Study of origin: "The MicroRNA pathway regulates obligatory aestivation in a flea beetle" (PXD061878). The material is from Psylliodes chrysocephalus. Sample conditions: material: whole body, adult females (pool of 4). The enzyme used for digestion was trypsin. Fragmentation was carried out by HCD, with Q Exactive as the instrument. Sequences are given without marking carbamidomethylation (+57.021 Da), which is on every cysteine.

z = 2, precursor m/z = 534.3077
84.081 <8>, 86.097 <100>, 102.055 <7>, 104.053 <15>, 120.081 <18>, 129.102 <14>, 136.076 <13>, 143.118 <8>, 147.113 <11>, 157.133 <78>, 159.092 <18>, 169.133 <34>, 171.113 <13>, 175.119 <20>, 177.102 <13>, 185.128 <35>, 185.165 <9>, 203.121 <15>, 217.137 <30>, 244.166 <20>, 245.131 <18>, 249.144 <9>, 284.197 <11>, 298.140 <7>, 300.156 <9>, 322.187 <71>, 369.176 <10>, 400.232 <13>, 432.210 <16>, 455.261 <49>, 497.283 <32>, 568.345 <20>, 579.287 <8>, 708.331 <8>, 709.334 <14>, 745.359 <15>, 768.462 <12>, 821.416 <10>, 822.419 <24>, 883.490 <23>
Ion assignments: 86.10 is L/I immonium | 157.13 is a2 | 455.26 is y4 | 185.13 is b2 | 883.49 is y8 | 244.17 is y2 | 568.35 is y5 | 129.10 is y1-H2O | 768.46 is y7 | 147.11 is y1 | 369.18 is b4-H2O | 300.16 is b3 | 84.08 is K-NH3 immonium
Matches: {"ALDSIIPNPK": "99%"}
Theoretical neutral mass: 1066.6023 Da; Mass error: -1.3 ppm; Matched intensity: 45%; Cleavages seen: 6 of 9; From protein: Fatty acid synthase (PSYICH_LOCUS15116, A0A9P0DBQ1); Taxon: Psylliodes chrysocephalus; Measured neutral mass: 1066.601 Da; Order taken from the database: A1-L2, S4-I5, P7-N8